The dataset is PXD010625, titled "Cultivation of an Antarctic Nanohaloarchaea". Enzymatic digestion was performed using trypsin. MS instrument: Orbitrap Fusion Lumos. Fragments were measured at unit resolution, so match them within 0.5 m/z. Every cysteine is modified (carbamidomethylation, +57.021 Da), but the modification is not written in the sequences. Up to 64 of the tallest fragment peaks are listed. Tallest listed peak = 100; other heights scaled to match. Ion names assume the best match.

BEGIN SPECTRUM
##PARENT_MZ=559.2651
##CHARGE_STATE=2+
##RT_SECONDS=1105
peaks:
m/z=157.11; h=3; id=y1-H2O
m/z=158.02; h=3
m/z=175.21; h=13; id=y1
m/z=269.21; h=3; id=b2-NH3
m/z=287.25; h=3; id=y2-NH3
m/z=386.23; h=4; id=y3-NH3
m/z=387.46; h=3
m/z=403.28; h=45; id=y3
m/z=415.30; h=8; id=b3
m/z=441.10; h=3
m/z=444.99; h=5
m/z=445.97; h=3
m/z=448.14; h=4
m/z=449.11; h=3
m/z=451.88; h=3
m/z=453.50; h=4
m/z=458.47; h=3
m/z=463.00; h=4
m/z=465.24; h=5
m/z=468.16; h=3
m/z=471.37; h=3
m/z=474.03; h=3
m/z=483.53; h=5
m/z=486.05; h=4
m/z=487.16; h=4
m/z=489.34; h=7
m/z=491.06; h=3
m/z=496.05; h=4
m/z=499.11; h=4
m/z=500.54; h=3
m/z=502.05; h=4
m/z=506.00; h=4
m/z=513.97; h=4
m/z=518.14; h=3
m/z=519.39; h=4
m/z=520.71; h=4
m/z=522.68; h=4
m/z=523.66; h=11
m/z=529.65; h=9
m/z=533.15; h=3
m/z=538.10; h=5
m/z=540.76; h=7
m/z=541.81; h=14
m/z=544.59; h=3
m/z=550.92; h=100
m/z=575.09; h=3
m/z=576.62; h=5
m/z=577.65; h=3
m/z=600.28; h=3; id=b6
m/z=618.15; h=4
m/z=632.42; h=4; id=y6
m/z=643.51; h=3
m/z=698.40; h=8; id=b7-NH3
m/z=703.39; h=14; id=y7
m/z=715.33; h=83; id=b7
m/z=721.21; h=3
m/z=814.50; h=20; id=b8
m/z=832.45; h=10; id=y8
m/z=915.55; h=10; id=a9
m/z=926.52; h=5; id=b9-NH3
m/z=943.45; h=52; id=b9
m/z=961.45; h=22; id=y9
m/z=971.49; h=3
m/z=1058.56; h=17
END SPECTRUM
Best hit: REEAGGDVER (confidence 0.99)
Modified residues: none; Calculated mass: 1116.5160 Da; Matched intensity: 51%; Cleavages seen: 8 of 9; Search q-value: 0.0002; Order not fixed by the main ion series: none